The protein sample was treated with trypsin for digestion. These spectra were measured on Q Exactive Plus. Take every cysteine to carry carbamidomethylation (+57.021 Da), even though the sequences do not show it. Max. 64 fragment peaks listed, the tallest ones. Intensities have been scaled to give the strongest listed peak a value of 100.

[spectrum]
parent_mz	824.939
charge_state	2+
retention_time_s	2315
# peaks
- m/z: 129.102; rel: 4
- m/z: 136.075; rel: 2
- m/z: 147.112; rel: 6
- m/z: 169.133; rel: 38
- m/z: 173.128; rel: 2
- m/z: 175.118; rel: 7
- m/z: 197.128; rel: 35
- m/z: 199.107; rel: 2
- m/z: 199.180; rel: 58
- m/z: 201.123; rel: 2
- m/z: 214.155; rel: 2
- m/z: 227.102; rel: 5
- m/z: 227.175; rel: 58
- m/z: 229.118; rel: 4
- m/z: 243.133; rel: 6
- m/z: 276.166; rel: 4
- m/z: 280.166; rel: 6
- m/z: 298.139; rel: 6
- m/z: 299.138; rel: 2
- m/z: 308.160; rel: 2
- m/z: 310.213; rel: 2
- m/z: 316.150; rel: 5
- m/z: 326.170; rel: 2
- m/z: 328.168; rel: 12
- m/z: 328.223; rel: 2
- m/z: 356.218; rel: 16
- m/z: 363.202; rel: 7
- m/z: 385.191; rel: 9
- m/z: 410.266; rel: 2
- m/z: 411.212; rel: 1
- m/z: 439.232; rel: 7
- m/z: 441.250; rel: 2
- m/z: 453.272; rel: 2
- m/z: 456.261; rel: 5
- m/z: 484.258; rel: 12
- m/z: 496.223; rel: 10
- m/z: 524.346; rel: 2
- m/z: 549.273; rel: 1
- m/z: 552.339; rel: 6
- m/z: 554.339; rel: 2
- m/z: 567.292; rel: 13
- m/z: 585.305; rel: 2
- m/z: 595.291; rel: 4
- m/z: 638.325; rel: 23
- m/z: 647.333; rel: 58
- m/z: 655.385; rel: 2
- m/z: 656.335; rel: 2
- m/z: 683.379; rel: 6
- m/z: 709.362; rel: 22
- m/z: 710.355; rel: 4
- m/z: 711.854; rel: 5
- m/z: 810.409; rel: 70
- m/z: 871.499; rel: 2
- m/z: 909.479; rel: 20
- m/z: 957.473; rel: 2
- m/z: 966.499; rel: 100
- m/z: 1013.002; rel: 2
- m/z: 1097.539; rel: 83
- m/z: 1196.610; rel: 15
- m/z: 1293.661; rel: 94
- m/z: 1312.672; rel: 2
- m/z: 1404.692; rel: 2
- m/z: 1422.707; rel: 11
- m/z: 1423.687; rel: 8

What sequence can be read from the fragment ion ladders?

The neutral mass of the precursor (m/z 824.939, 2+) is 1647.863 Da.

y ladder as read from the C-terminus, with water plus a proton (19.018) as the base:
y1 175.118: +156.100 = R
y2 276.166: +101.048 = T
y3 439.232: +163.066 = Y
y4 567.292: +128.060 = Q
y5 638.325: +71.033 = A
y6 709.362: +71.037 = A
y7 810.409: +101.047 = T
y8 909.479: +99.070 = V
y9 966.499: +57.020 = G
y10 1097.539: +131.040 = M
y11 1196.610: +99.071 = V
y12 1293.661: +97.051 = P
y13 1422.707: +129.046 = E
Beyond the last y ion, up to the whole peptide (MH+): 226.16 = maybe L/I + L/I

The b ions, taken from the N-terminus, build up from a proton (1.007):
b2 227.175: +226.168 = maybe L/I + L/I
b3 356.218: +129.043 = E
b4 453.272: +97.054 = P
b5 552.339: +99.067 = V
b6 683.379: +131.040 = M

That gives [226.168 Da]EPVMGVTAAQYTR; these steps do not settle the rest.

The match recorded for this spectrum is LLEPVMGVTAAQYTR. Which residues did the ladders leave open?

LL weighs 226.168, for the gap of 226.168.
Calculated mass 1647.865 Da; observed 1647.863 Da.

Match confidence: confident, 99%
Ions assigned: y1 = 175.118 | y2 = 276.166 | y3 = 439.232 | y4 = 567.292 | y5 = 638.325 | y6 = 709.362 | y7 = 810.409 | y8 = 909.479 | y9 = 966.499 | y10 = 1097.539 | y10 2+ = 549.273 | y11 = 1196.610 | y12 = 1293.661 | y12 2+ = 647.333 | y13 = 1422.707 | y13 2+ = 711.854 | b2 = 227.175 | b3 = 356.218 | b4 = 453.272 | b5 = 552.339 | b6 = 683.379 | y13-H2O = 1404.692 | a2 = 199.180 | a3 = 328.223 | a5 = 524.346 | a6 = 655.385 | int(PV-CO) = 169.133 | int(VT-CO) = 173.128 | int(PV) = 197.128 | int(EP-CO) = 199.107 | int(VT) = 201.123 | int(EP) = 227.102 | int(LE) = 243.133 | int(EPV-H2O) = 308.160 | int(EPV) = 326.170 | int(PVM) = 328.168 | int(PVMG) = 385.191 | int(PVMGV) = 484.258 | int(PVMGVT) = 585.305 | Imm-Y = 136.075